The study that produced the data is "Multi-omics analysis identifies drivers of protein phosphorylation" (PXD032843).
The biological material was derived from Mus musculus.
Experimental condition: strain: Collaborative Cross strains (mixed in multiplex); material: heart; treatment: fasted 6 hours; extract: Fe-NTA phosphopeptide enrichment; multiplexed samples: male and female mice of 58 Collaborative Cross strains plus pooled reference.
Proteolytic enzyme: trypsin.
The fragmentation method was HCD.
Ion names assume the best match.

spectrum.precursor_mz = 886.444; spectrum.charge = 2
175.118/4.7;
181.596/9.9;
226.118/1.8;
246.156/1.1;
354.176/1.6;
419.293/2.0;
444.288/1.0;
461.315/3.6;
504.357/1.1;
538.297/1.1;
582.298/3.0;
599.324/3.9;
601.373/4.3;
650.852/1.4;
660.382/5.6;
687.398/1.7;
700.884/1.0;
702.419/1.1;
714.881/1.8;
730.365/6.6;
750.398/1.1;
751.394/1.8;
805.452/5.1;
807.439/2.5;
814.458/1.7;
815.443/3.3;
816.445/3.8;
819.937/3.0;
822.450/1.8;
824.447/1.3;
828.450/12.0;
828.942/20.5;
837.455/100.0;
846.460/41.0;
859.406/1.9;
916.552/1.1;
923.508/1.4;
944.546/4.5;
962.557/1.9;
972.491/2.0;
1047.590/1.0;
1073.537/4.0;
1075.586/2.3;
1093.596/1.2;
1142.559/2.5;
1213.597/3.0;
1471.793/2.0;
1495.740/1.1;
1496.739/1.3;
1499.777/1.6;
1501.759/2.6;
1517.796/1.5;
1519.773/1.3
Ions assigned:
175.118 → y1
226.118 → internal-PQ
246.156 → y2
354.176 → internal-PQQ
461.315 → b1
504.357 → a2
538.297 → b7-H3PO4^2+
582.298 → y5-NH3
599.324 → y5
601.373 → b3-H3PO4
650.852 → b9-H3PO4^2+
702.419 → b4-H3PO4
714.881 → b10-H3PO4^2+
730.365 → y6
750.398 → b11-H3PO4^2+
837.455 → prec-H3PO4^2+
859.406 → y7
944.546 → b6-H3PO4
972.491 → y8
1073.537 → y9
1075.586 → b7-H3PO4
1142.559 → y10-H3PO4
1213.597 → y11-H3PO4
Potential peptides:
- (tmtpro)-RAS(ph)TIEMPQQAR | 98%
PTMs: a TMTpro tag on the N-terminus and phosphorylation on S3; Molecular formula: C64[13C]7H124N21[15N]2O25PS; Calculated mass: 1770.8773 Da; Share of listed intensity explained: 54%; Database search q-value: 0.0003; Protein's organism: Mus musculus; Precursor neutral mass: 1770.873 Da; Stretches of unproven order: A2-S3, P8-Q10